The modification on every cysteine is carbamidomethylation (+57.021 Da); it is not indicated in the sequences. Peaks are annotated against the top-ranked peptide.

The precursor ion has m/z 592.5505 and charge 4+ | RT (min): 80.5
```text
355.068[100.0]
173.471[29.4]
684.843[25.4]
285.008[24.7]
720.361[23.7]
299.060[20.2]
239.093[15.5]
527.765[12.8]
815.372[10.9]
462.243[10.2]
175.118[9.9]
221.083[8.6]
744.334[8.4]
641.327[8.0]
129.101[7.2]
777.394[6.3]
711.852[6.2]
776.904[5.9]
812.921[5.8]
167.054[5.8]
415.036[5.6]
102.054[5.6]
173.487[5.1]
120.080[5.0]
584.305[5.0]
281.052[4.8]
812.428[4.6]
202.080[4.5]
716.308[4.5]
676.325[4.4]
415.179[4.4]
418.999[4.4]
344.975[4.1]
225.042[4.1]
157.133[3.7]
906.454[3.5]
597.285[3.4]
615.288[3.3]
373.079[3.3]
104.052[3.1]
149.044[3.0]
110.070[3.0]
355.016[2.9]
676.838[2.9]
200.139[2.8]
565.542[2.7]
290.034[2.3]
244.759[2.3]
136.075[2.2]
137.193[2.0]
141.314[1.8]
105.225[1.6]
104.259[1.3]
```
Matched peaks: 175.118 [y1 +R] | 462.243 [y7^2+] | 527.765 [y8^2+ +M] | 584.305 [y9^2+ +L] | 641.327 [y10^2+ +N] | 684.843 [y11^2+ +S] | 720.361 [y12^2+ +A] | 776.904 [y13^2+ +L] | 812.428 [y14^2+ +A] | 615.288 [b6] | 744.334 [b7 +E] | 815.372 [b8 +A] | 906.454 [y7-NH3] | 676.325 [y11-NH3^2+] | 711.852 [y12-NH3^2+] | 597.285 [b6-H2O] | 415.179 [PSTE internal] | 102.054 [Imm-E] | 104.052 [Imm-M] | 120.080 [Imm-F]
Putative peptide: VPSTETEALASNLMGMFEKRR (99%)
Mods: none
Precursor mass error: +0.3 ppm
Share of listed intensity explained: 35%
Bond coverage: 10 of 20
From protein: Rab GDP dissociation inhibitor alpha (GDI1, P31150)
Species: Homo sapiens
Neutral mass: 2366.173 Da

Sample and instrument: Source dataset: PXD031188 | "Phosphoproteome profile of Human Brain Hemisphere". Sample organism: Homo sapiens. Experimental condition: material: brain, cerebellar vermis; hemisphere: left; extract: TiO2 phosphopeptide enrichment. Enzyme: trypsin. Acquisition details: instrument Orbitrap Fusion, fragmentation HCD.